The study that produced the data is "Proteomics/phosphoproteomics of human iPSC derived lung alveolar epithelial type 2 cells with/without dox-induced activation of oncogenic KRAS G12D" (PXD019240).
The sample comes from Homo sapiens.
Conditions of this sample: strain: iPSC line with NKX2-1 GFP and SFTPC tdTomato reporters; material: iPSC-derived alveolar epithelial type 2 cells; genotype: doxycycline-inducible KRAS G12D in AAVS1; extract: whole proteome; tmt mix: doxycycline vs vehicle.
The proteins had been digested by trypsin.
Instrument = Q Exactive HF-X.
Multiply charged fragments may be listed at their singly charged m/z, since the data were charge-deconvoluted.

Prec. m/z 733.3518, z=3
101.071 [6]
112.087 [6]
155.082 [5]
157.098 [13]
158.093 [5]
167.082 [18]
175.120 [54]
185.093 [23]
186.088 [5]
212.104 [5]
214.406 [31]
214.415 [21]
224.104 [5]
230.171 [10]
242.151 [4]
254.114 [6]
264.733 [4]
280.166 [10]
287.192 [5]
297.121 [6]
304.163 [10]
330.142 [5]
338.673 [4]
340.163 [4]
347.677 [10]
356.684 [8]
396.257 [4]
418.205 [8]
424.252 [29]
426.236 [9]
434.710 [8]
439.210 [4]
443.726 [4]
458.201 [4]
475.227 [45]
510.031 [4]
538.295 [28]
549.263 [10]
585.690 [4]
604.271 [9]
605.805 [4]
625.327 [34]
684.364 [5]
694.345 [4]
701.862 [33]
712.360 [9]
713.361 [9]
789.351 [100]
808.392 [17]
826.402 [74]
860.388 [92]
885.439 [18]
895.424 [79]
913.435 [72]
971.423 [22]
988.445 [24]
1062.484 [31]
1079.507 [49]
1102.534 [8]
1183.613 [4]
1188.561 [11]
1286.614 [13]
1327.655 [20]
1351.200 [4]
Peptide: [TMT6plex]-GHNSSNSPSLQAGGAEGAGDR - high, 99%
Mods: a TMT 6/10/11-plex tag on the N-terminus; Theoretical neutral mass: 2197.0311 Da; From protein: Isoform 6 of Ankyrin repeat and KH domain-containing protein 1 (ANKHD1, Q8IWZ3-6); Location: 2592-2612; Observed mass: 2197.034 Da
Fragment assignments:
101.071 [6] = immonium Q
112.087 [6] = immonium R-17
155.082 [5] = ?
157.098 [13] = internal-SP-28
158.093 [5] = y(1)-17
167.082 [18] = internal-SP-18
175.120 [54] = y(1)
185.093 [23] = internal-SP
186.088 [5] = internal-AGG
212.104 [5] = ?
214.406 [31] = ?
214.415 [21] = ?
224.104 [5] = ?
230.171 [10] = cleaved tag
242.151 [4] = internal-LQ
254.114 [6] = ?
264.733 [4] = ?
280.166 [10] = ?
287.192 [5] = b(1)
297.121 [6] = ?
304.163 [10] = b(4)-18(2+)
330.142 [5] = y(3)-17
338.673 [4] = ?
340.163 [4] = ?
347.677 [10] = b(5)-18(2+)
356.684 [8] = b(5)(2+)
396.257 [4] = a(2)
418.205 [8] = y(4)
424.252 [29] = b(2)
426.236 [9] = internal-PSLQ
434.710 [8] = ?
439.210 [4] = ?
443.726 [4] = ?
458.201 [4] = y(5)-17
475.227 [45] = y(5)
510.031 [4] = ?
538.295 [28] = b(3)
549.263 [10] = b(9)(2+)
585.690 [4] = ?
604.271 [9] = y(6)
605.805 [4] = b(10)(2+)
625.327 [34] = b(4)
684.364 [5] = a(5)
694.345 [4] = b(5)-18
701.862 [33] = ?
712.360 [9] = b(5)
713.361 [9] = ?
789.351 [100] = y(9)
808.392 [17] = b(6)-18
826.402 [74] = b(6)
860.388 [92] = y(10)
885.439 [18] = a(7)
895.424 [79] = b(7)-18
913.435 [72] = b(7)
971.423 [22] = y(11)-17
988.445 [24] = y(11)
1062.484 [31] = ?
1079.507 [49] = b(9)-18
1102.534 [8] = ?
1183.613 [4] = ?
1188.561 [11] = y(13)
1286.614 [13] = ?
1327.655 [20] = ?
1351.200 [4] = ?